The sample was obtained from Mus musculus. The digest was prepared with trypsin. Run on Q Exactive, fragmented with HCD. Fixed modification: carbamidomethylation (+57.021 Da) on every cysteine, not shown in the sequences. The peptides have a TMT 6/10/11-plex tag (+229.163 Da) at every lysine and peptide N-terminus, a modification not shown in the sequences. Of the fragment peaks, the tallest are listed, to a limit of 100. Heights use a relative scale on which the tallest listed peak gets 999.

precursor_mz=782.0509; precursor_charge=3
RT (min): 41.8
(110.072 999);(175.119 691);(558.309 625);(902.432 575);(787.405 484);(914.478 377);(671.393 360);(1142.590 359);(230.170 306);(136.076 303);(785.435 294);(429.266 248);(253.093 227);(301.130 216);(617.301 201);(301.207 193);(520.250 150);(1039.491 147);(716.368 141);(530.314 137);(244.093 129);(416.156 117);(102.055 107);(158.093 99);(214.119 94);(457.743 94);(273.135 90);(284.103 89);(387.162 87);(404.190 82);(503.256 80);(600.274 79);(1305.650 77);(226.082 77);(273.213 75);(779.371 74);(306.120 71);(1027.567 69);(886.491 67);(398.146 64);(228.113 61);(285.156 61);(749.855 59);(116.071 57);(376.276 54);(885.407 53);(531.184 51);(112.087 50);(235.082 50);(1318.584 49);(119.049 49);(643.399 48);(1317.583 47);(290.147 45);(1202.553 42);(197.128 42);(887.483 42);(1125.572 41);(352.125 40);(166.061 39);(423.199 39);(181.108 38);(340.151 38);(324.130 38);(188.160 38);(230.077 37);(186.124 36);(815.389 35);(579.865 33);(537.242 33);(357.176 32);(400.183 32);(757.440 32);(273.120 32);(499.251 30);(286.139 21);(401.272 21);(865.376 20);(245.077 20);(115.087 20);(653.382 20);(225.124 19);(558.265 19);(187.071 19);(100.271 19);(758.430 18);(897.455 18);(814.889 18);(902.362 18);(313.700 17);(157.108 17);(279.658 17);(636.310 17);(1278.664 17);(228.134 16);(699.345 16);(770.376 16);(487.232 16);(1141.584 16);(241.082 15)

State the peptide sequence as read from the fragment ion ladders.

The precursor at m/z 782.0509 with charge 3+ has a neutral mass of 2343.131 Da.

The y series is read from the C-terminus and starts from water plus a proton (19.018):
y1 175.119: +156.101 = R
y2 290.147: +115.028 = D
y3 404.190: +114.043 = N
y4 503.256: +99.066 = V
y5 617.301: +114.045 = N
y6 716.368: +99.067 = V
y7 787.405: +71.037 = A
y8 902.432: +115.027 = D
y9 1039.491: +137.059 = H
y10 1202.553: +163.062 = Y
y11 1317.583: +115.030 = D
Last y ion to MH+: 1026.56 = a gap that this step does not resolve

In the b series, reading runs from the N-terminus and begins at a proton (1.007):
b1 301.207: +300.200 = A with the terminal +229.16
b2 429.266: +128.059 = Q
b3 558.309: +129.043 = E
b4 671.393: +113.084 = L/I
b5 785.435: +114.042 = N
b6 914.478: +129.043 = E
b7 1027.567: +113.089 = L/I
b8 1142.590: +115.023 = D
b9 1305.650: +163.060 = Y

Matched peptide: AQELNELDYHDAVNVNDR. Calculated mass: 2343.129 Da. These steps cannot tell L from I.

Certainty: 99%
Marked peaks: 175.119 y1 | 290.147 y2 | 404.190 y3 | 503.256 y4 | 617.301 y5 | 716.368 y6 | 787.405 y7 | 902.432 y8 | 1039.491 y9 | 520.250 y9^2+ | 1202.553 y10 | 1317.583 y11 | 301.207 b1 | 429.266 b2 | 558.309 b3 | 671.393 b4 | 785.435 b5 | 914.478 b6 | 1027.567 b7 | 1142.590 b8 | 1305.650 b9 | 779.371 b11^2+ | 814.889 b12^2+ | 157.108 y1-H2O | 158.093 y1-NH3 | 273.120 y2-NH3 | 387.162 y3-NH3 | 600.274 y5-NH3 | 699.345 y6-NH3 | 770.376 y7-NH3 | 885.407 y8-NH3 | 653.382 b4-H2O | 897.455 b6-NH3 | 1125.572 b8-NH3 | 273.213 a1 | 401.272 a2 | 530.314 a3 | 643.399 a4 | 757.440 a5 | 186.124 int VN-CO | 187.071 int DA | 214.119 int VN | 226.082 int NE-H2O | 228.134 int LN | 230.077 int ND | 244.093 int NE | 253.093 int HD | 273.135 int YH-CO | 285.156 int AVN | 286.139 int DAV | 301.130 int YH | 324.130 int HDA | 357.176 int ELN | 400.183 int DAVN | 416.156 int DYH | 423.199 int HDAV | 531.184 int DYHD | 102.055 E immonium | 110.072 H immonium | 112.087 R-NH3 immonium | 136.076 Y immonium | 230.170 intact tag | 815.389 b12^2+ M+1 | 1318.584 y11 M+1